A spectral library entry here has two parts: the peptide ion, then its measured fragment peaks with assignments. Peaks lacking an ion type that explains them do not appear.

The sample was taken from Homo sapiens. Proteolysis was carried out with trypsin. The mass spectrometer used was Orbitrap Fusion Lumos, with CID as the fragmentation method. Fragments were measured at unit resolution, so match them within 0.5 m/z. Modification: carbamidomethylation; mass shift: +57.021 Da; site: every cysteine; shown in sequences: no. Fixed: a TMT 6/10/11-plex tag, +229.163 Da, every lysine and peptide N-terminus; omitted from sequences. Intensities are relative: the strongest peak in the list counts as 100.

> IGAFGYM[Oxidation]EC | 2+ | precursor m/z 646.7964
290.05 24 = y(2)-H2O
308.08 20 = y(2)
315.22 1 = a(1)
343.20 8 = b(1)
400.25 4 = b(2)
437.11 5 = y(3)-H2O
455.10 32 = y(3)
471.31 30 = b(3)
618.38 37 = b(4)
637.78 33 = precursor-H2O++
675.25 27 = y(5)
676.23 1 = y(5) 13C
804.16 2 = y(6)-H2O
822.26 25 = y(6)
823.11 3 = y(6) 13C
838.46 55 = b(6)
839.36 3 = b(6) 13C
893.28 3 = y(7)
950.34 13 = y(8)
985.49 100 = b(7)
986.52 5 = b(7) 13C
1114.53 57 = b(8)
Certainty: 99%

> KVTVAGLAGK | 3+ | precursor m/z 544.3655
294.22 6 = b(1)++
343.76 8 = b(2)++
376.19 9 = y(1)
394.25 40 = b(3)++
433.26 69 = y(2)
443.86 55 = b(4)++
479.35 84 = b(5)++
504.32 73 = y(3)
505.27 5 = y(3) 13C
507.88 100 = b(6)++
538.39 9 = precursor-H2O+++
564.44 96 = b(7)++
599.93 83 = b(8)++
617.41 16 = y(4)
618.42 1 = y(4) 13C
628.42 8 = b(9)++
674.41 48 = y(5)
675.34 5 = y(5) 13C
728.43 3 = y(6)-NH3
745.46 32 = y(6)
746.42 4 = y(6) 13C
844.55 9 = y(7)
845.43 1 = y(7) 13C
886.57 3 = b(4)
945.51 4 = y(8)
957.65 3 = b(5)
1014.53 4 = b(6)
1044.60 2 = y(9)
Certainty: 99%